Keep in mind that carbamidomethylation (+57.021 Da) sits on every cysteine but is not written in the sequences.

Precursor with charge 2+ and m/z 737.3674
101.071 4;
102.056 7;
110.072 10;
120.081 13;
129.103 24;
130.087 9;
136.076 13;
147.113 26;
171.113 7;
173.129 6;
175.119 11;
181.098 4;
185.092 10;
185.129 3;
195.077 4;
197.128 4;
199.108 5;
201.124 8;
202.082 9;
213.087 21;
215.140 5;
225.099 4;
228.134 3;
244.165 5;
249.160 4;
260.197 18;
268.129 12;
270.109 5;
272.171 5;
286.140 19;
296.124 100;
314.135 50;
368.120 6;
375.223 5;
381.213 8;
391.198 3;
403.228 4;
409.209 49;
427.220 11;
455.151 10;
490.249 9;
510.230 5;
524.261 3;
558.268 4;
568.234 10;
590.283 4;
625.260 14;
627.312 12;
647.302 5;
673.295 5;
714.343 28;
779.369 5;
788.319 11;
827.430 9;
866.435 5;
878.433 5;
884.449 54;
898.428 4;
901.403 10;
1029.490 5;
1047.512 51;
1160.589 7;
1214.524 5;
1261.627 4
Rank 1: (+27.99)-SPTLYGISHDDLK (very likely)
Modifications: formylation on the N-terminus
Formula: C65H100N16O23
Precursor mass error: +3.7 ppm
Protein: U5 small nuclear ribonucleoprotein 200 kDa helicase (SNRNP200, O75643)
Organism: Homo sapiens
Measured neutral mass: 1472.720 Da
Stretches of unproven order: S1-P2
Peak identities: {"immonium H": 110.072, "y1-H2O": 129.103, "y1-NH3": 130.087, "immonium Y": 136.076, "y1": 147.113, "internal-GI": 171.113, "internal-IS-CO": 173.129, "internal-PT-H2O": 181.098, "a2": 185.092, "b2-H2O": 195.077, "internal-TL-H2O": 197.128, "internal-PT": 199.108, "internal-IS": 201.124, "b2": 213.087, "internal-TL": 215.140, "internal-SH": 225.099, "y2": 260.197, "a3": 286.140, "b3-H2O": 296.124, "b3": 314.135, "internal-HDD": 368.120, "y3": 375.223, "b4-H2O": 409.209, "b4": 427.220, "internal-SHDD": 455.151, "y4": 490.249, "y9²⁺": 524.261, "b5": 590.283, "y5": 627.312, "b6": 647.302, "y6": 714.343, "y7": 827.430, "y8-H2O": 866.435, "y8": 884.449, "y9-H2O": 1029.490, "y9": 1047.512, "y10": 1160.589, "b11": 1214.524, "y11": 1261.627}

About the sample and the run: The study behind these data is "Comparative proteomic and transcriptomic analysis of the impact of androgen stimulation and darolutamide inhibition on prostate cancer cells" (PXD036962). Sample from Homo sapiens. The proteins had been digested by trypsin. MS instrument: Q Exactive Plus | fragmentation: HCD.